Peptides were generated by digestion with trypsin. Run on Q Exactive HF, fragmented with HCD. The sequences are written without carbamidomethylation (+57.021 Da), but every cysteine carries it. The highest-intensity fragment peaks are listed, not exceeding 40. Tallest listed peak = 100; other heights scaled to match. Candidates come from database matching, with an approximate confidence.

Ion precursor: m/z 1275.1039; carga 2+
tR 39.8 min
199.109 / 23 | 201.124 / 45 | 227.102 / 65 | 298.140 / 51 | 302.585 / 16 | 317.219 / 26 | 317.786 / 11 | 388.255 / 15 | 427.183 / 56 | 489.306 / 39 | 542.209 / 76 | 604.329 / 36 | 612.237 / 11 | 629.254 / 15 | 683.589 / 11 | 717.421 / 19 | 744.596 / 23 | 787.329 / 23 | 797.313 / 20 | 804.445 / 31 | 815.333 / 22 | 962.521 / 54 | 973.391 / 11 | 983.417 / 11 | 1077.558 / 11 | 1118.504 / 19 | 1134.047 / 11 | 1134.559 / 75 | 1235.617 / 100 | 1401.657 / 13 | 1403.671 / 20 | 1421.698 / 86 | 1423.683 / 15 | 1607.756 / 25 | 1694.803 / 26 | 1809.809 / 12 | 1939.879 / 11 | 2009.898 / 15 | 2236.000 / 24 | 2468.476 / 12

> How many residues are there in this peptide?
Its length is 24 residues.

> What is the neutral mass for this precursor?
Take the m/z, subtract 1.00728, multiply what remains by 2, and you get 2548.193 Da.

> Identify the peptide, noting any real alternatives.
SLIPEAEDSWWTGDSASLDTAGIK
Reliability: high

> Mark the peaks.
y13 at 1235.617 | y14 at 1421.698 | int PEAED at 542.209 | y12 at 1134.559 | int PE at 227.102 | int PEAE at 427.183 | y10 at 962.521 | int PEA at 298.140 | b2 at 201.124 | y5 at 489.306 | y6 at 604.329 | y8 at 804.445 | y3 at 317.219 | y16 at 1694.803 | y15 at 1607.756 | y21 at 2236.000 | int PE-CO at 199.109 | y14-H2O at 1403.671 | y21^2+ at 1118.504 | y7 at 717.421 | y4 at 388.255 | y19 at 2009.898 | y17 at 1809.809 | y11 at 1077.558

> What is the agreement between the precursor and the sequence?
The m/z should be 1275.1057 in theory, so the error is -1.4 ppm.

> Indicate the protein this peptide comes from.
Major surface antigen p30 (P13664), residues 119 to 142; the same sequence is also encoded elsewhere (other genes: 7).

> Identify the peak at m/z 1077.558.
The peak at m/z 1077.558 is assigned to y11, which represents the last 11 residues (DSASLDTAGIK), charge 1+.

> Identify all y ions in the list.
y3, y4, y5, y6, y7, y8, y10, y11, y12, y13, y14, y15, y16, y17, y19 and y21.